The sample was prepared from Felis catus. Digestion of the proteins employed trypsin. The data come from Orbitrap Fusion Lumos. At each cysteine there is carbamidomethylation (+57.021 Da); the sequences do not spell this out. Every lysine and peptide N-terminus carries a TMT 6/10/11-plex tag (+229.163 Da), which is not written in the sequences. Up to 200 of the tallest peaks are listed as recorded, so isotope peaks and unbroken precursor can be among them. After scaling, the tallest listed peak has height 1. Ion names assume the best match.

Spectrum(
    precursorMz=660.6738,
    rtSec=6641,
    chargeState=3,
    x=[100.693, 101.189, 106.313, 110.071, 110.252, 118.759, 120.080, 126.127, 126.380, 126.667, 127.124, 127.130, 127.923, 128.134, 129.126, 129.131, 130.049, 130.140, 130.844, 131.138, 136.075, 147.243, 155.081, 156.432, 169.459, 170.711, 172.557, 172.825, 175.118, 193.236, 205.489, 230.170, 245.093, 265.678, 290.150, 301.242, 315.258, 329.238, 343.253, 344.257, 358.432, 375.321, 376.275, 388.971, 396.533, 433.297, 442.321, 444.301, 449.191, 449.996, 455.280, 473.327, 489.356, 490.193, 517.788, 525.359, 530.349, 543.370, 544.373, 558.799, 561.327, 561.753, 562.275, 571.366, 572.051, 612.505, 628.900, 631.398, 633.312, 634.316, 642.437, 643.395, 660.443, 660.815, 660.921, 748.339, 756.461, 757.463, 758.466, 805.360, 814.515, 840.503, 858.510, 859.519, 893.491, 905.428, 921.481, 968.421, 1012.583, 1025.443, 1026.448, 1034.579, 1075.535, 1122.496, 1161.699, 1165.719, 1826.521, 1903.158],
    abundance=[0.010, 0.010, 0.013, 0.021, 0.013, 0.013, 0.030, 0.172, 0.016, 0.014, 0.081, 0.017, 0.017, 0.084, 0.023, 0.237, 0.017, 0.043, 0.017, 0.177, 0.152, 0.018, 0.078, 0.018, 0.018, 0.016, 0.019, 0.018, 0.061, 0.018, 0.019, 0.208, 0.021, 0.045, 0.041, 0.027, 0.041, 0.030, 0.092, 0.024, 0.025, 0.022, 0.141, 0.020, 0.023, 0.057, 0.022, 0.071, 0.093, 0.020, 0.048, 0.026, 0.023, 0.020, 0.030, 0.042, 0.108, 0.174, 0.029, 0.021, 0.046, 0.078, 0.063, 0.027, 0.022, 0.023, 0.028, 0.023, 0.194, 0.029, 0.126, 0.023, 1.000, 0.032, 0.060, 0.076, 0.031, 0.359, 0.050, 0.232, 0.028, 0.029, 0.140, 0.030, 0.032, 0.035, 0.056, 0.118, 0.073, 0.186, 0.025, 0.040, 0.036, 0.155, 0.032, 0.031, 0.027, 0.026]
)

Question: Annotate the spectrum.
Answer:
- 175.12: y1
- 449.19: y3
- 562.28: y4
- 633.31: y5
- 748.34: y6
- 805.36: y7
- 968.42: y8
- 1025.44: y9
- 1122.50: y10
- 561.75: y10^2
- 343.25: b1
- 444.30: b2
- 543.37: b3
- 642.44: b4
- 757.46: b5
- 858.51: b6
- 1012.58: b8
- 525.36: b3-H2O
- 840.50: b6-H2O
- 315.26: a1
- 155.08: int. PG
- 490.19: int. PGYGD
- 136.08: Y immonium
- 230.17: intact tag
- 126.13: tag reporter
- 127.12: tag reporter
- 127.13: tag reporter
- 128.13: tag reporter
- 129.13: tag reporter
- 129.13: tag reporter
- 130.14: tag reporter
- 131.14: tag reporter
- 344.26: b1 isotope
- 544.37: b3 isotope
- 634.32: y5 isotope
- 758.47: b5 isotope
- 859.52: b6 isotope
- 1026.45: y9 isotope

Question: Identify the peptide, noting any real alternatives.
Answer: LTVVDTPGYGDAINCR (very strong, 99%)

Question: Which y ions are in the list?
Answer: y1, y3, y4, y5, y6, y7, y8, y9 and y10.

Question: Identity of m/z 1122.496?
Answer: m/z 1122.496 is y10: the last 10 residues (PGYGDAINCR), charge 1+.

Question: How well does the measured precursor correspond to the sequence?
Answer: The theoretical m/z is 660.6734, which gives an error of +0.5 ppm.

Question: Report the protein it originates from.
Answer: Septin (SEPTIN2, A0ABI7XG04), residues 140 to 155.